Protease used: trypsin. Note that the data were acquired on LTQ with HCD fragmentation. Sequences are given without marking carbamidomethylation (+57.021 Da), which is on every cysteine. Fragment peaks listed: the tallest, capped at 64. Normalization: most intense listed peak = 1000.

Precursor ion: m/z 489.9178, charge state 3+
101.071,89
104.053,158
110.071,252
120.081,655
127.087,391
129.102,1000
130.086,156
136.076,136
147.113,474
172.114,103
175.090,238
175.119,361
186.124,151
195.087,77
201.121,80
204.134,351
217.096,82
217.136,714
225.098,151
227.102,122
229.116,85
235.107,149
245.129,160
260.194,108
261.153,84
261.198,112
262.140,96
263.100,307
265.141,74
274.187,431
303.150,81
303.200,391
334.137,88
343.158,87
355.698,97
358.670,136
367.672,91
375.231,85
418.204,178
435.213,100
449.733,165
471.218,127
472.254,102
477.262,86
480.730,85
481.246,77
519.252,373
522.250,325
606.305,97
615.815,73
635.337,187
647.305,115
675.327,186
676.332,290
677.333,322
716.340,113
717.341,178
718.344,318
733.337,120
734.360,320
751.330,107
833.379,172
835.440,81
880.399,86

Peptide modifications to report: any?
No, none to report.

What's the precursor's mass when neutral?
Computed: 1466.732 Da. Method: (m/z − 1.00728) × 3.

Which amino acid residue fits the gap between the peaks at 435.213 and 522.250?
Spacing 87.037 -> serine (S), residue mass 87.032.

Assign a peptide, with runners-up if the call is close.
1) AMGHHVTVISSSNK (confidence 99%)

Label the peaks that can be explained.
147.113 y1; 261.153 y2; 435.213 y4; 522.250 y5; 635.337 y6; 835.440 y8; 367.672 b7(2+); 129.102 y1-18; 130.086 y1-17; 716.340 b7-18; 358.670 b7-18(2+); 175.090 a2; 104.053 immonium M; 110.071 immonium H

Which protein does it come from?
Cinnamyl alcohol dehydrogenase 5 (CAD5, O49482), residues 202 to 215.